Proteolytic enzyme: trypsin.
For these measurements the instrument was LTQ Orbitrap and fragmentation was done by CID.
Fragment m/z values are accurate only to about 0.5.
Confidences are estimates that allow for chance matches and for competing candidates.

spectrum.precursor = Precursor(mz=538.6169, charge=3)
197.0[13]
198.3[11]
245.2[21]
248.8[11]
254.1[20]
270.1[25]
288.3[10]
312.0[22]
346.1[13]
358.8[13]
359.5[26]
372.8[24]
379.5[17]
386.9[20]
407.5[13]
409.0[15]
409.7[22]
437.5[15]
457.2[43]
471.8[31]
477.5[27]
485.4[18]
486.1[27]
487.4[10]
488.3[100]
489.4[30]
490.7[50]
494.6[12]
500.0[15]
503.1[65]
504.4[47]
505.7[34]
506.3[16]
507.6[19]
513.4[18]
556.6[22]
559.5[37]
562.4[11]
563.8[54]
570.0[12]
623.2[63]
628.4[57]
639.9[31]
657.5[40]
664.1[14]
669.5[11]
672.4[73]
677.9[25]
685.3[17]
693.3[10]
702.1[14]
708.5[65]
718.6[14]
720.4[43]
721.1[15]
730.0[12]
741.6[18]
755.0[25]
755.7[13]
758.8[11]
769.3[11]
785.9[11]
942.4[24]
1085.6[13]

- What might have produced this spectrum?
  {"TPRPMTEELAEALR": 0.99}

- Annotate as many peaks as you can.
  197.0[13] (unknown)
198.3[11] (unknown)
245.2[21] (unknown)
248.8[11] (unknown)
254.1[20] (unknown)
270.1[25] (unknown)
288.3[10] (y2)
312.0[22] (unknown)
346.1[13] (unknown)
358.8[13] (unknown)
359.5[26] (unknown)
372.8[24] (unknown)
379.5[17] (unknown)
386.9[20] (unknown)
407.5[13] (b7++)
409.0[15] (unknown)
409.7[22] (unknown)
437.5[15] (unknown)
457.2[43] (unknown)
471.8[31] (b8++)
477.5[27] (unknown)
485.4[18] (unknown)
486.1[27] (unknown)
487.4[10] (unknown)
488.3[100] (y4)
489.4[30] (y4 isotope)
490.7[50] (unknown)
494.6[12] (unknown)
500.0[15] (unknown)
503.1[65] (unknown)
504.4[47] (unknown)
505.7[34] (unknown)
506.3[16] (unknown)
507.6[19] (unknown)
513.4[18] (unknown)
556.6[22] (unknown)
559.5[37] (y5)
562.4[11] (unknown)
563.8[54] (b10++)
570.0[12] (unknown)
623.2[63] (unknown)
628.4[57] (b11++)
639.9[31] (unknown)
657.5[40] (unknown)
664.1[14] (b12++)
669.5[11] (unknown)
672.4[73] (y6)
677.9[25] (unknown)
685.3[17] (unknown)
693.3[10] (unknown)
702.1[14] (unknown)
708.5[65] (y12++)
718.6[14] (unknown)
720.4[43] (b13++)
721.1[15] (unknown)
730.0[12] (unknown)
741.6[18] (unknown)
755.0[25] (unknown)
755.7[13] (unknown)
758.8[11] (unknown)
769.3[11] (unknown)
785.9[11] (unknown)
942.4[24] (b8)
1085.6[13] (unknown)

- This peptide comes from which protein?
  Contactin associated protein 1 (CNTNAP1, F1MJQ2), residues 1227 to 1240.